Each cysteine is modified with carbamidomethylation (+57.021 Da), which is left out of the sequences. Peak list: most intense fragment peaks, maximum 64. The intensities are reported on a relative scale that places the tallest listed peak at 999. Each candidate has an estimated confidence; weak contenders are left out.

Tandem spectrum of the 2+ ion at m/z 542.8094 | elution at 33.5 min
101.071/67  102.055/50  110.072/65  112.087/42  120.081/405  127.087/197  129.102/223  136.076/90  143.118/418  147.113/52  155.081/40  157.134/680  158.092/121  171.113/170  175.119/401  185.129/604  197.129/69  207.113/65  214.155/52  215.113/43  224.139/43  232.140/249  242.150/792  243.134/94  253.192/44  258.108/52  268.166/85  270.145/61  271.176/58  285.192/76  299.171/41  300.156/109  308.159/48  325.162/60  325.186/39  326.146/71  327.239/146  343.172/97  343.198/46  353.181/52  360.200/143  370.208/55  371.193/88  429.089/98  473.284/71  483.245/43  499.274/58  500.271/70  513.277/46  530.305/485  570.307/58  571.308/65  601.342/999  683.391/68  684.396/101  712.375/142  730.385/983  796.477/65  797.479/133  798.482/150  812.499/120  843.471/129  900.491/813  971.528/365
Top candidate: LAGLEAGLQGR - 0.99
Mods: none; Molecular formula: C46H81N15O15; Precursor error: +0.5 ppm; Share of listed intensity explained: 74%; Bond coverage: 10 of 10; Species: Homo sapiens; Order not fixed by the main ion series: none
Peak assignments: 175.119 = y1, 232.140 = y2, 360.200 = y3, 473.284 = y4, 530.305 = y5, 601.342 = y6, 730.385 = y7, 843.471 = y8, 900.491 = y9, 971.528 = y10, 185.129 = b2, 242.150 = b3, 158.092 = y1-NH3, 215.113 = y2-NH3, 343.172 = y3-NH3, 513.277 = y5-NH3, 712.375 = y7-H2O, 224.139 = b3-H2O, 157.134 = a2, 214.155 = a3, 143.118 = internal GL-CO, 171.113 = internal GL, 243.134 = internal LE, 258.108 = internal EAG, 299.171 = internal GLQ, 300.156 = internal GLE, 370.208 = internal AGLQ, 371.193 = internal AGLE, 101.071 = Q immonium, 102.055 = E immonium, 112.087 = R-NH3 immonium

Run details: The sample comes from Homo sapiens. Recorded for this sample: clinical group: histologically normal; time: adult; material: monocytes; extract: SDS-PAGE gel protein fractionation; method: gel fractionation, LTQ Orbitrap Velos; fraction: 20. Peptide fragmentation: HCD.